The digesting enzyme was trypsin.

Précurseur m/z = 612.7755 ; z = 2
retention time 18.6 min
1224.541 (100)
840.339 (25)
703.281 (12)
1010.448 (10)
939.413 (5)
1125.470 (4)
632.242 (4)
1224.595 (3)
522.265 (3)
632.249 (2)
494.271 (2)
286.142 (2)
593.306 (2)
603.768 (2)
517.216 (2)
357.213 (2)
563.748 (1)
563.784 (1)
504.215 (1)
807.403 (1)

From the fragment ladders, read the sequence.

Since the precursor at m/z 612.7755 has charge 2+, its neutral mass is 1223.536 Da.

y-ion ladder, read starting at the C-terminus, from H2O plus a proton (19.018):
y ion 517.216: +498.198 = an unassigned stretch
y ion 632.242: +115.026 = D
y ion 703.281: +71.039 = A
y ion 840.339: +137.058 = H
y ion 939.413: +99.074 = V
y ion 1010.448: +71.035 = A
y ion 1125.470: +115.022 = D
Between the last y ion and the whole peptide (MH+): 99.07 = V

Reading the b ions from the N-terminus, with a proton (1.007) as the start:
b ion 286.142: +285.135 = perhaps E + R, or V + W (order unknown)
b ion 522.265: +236.123 = perhaps H + V (order unknown)
b ion 593.306: +71.041 = A
b ion 807.403: +214.097 = perhaps D + V (order unknown)
Last b ion to MH+ minus water: 399.13 = an unassigned stretch

Joining the ladders at b 807.403 and y 517.216: 99.07 = V

Sequence with mass gaps: VDAVHADV{399.13}.

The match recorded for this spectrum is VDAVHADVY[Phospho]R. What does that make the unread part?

Gap 399.13 -> Y[Phospho]R (399.131)
The whole peptide comes to 1223.534 Da, against 1223.536 measured.

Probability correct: 99%
Fragment annotation:
ion	m/z
precursor	1224.54
y6	840.34
y5	703.28
y8	1010.45
y7	939.41
y9	1125.47
y4	632.24
b5	522.27
a5	494.27
b3	286.14
b6	593.31
precursor-H2O^2	603.77
y3	517.22
precursor-H3PO4^2	563.78
b8	807.40